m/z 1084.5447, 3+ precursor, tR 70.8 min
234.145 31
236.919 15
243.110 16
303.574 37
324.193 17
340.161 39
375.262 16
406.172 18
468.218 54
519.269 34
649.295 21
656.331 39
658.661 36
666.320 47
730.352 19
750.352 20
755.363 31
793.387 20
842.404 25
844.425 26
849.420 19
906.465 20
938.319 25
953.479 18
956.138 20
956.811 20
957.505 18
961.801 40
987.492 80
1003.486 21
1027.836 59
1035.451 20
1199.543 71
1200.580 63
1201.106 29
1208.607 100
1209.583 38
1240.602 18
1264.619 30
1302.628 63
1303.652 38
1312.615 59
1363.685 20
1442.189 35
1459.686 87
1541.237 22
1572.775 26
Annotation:
* 234.145 = y2
* 519.269 = y5
* 656.331 = y6
* 842.404 = y7
* 1199.543 = y10
* 1312.615 = y11
* 1459.686 = y12
* 730.352 = y12^2+
* 1572.775 = y13
* 1208.607 = y20^2+
* 1442.189 = y24^2+
* 1541.237 = y26^2+
* 1027.836 = y26^3+
* 340.161 = PNQ internal
* 406.172 = YNQ internal
* 468.218 = PNQQ internal
* 666.320 = PTPNQQ internal
Putative IDs:
1. AVPTPNQQPEVLYNQIFINNEWHDAVSK [0.90]
Modifications: none
Monoisotopic mass: 3250.6047 Da
Precursor mass error: +2.3 ppm
Cleavages seen: 11 of 27
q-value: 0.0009
Protein match: Aldehyde dehydrogenase, mitochondrial (ALDH2, P20000)
Protein positions: 27-54
Protein's organism: Bos taurus
Measured neutral mass: 3250.612 Da
Residues whose order the peaks leave open: A1-V2, P3-T4, P5-Q8, P9-Q15, N19-E21, D24-V26, S27-K28

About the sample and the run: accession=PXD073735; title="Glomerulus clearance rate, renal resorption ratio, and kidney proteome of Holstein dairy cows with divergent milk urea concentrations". The sample was prepared from Bos taurus. Sample details: strain: German Holstein; material: kidney cortex and medulla; medium: total mixed ration, 15% crude protein. The proteins had been digested by trypsin. Measurements were performed with Q Exactive HF as the instrument.